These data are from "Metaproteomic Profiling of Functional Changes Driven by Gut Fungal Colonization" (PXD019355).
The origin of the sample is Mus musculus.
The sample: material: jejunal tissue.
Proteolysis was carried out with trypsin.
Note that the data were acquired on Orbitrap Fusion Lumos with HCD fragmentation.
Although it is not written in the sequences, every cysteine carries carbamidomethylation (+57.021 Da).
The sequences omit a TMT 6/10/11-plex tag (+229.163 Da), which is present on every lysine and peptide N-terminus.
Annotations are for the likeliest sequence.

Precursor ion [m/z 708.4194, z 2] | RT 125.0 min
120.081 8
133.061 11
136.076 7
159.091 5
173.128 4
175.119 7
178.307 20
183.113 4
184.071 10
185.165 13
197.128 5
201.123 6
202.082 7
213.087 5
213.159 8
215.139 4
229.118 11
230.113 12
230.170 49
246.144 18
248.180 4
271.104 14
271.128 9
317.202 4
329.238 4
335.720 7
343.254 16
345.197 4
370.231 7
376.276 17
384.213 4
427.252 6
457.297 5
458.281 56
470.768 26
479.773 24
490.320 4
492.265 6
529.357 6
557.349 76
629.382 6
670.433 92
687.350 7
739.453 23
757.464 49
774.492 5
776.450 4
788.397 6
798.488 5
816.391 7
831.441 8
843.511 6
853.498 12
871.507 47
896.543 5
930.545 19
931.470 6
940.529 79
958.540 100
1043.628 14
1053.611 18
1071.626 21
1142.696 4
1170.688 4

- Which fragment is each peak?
  m/z 133.061: y1
m/z 246.144: y2
m/z 343.254: b1
m/z 458.281: b2
m/z 557.349: b3
m/z 670.433: b4
m/z 757.464: b5
m/z 871.507: b6
m/z 958.540: b7
m/z 1071.626: b8
m/z 1170.688: b9
m/z 229.118: y2-NH3
m/z 739.453: b5-H2O
m/z 853.498: b6-H2O
m/z 940.529: b7-H2O
m/z 1053.611: b8-H2O
m/z 529.357: a3
m/z 843.511: a6
m/z 930.545: a7
m/z 1043.628: a8
m/z 1142.696: a9
m/z 173.128: int(LS-CO)
m/z 183.113: int(LS-H2O)
m/z 184.071: int(SN-H2O)
m/z 185.165: int(VL-CO)
m/z 201.123: int(LS)
m/z 202.082: int(SN)
m/z 213.159: int(VL)
m/z 230.170: intact tag

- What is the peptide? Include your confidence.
  LDVLSNSLVIN
Estimated confidence: firm, 99%

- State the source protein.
  Fructose-1,6-bisphosphatase isozyme 2 (Fbp2, P70695), residues 74 to 84.

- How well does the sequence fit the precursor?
  The calculated m/z comes out at 708.4190, for an error of +0.6 ppm.